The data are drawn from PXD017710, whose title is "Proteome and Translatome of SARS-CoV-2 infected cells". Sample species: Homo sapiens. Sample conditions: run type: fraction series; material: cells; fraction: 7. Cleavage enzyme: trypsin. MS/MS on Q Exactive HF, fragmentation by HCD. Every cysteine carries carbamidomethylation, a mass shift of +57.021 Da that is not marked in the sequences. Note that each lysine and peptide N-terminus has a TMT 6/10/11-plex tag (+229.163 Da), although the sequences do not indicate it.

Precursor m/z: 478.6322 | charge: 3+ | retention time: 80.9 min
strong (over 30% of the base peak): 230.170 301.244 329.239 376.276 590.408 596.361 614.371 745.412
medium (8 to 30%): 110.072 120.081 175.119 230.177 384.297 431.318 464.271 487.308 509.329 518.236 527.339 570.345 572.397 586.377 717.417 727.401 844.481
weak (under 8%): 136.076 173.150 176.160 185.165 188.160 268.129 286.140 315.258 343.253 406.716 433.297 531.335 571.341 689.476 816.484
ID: VPTSMVLTK
ID confidence: 99%
Modified residues: only the fixed ones; Formula: C59[13C]8H118N12[15N]2O17S; Theoretical neutral mass: 1432.8729 Da; Error: +1.3 ppm; Intensity explained: 77%; Bond coverage: 6 of 8; Protein match: Mitochondrial antiviral-signaling protein (MAVS, Q7Z434); Location: 363-371; Organism: Homo sapiens; Neutral mass: 1432.875 Da; Order taken from the database: P2-T3, L7-T8
What each peak is:
ion	m/z
y1	376.276
y3	590.408
y4	689.476
b1	329.239
b3	527.339
b4	614.371
b5	745.412
b6	844.481
y3-H2O	572.397
b3-H2O	509.329
b4-H2O	596.361
b5-H2O	727.401
a1	301.244
a4	586.377
a5	717.417
a6	816.484
PTS-H2O internal	268.129
PTS internal	286.140
cleaved tag	230.170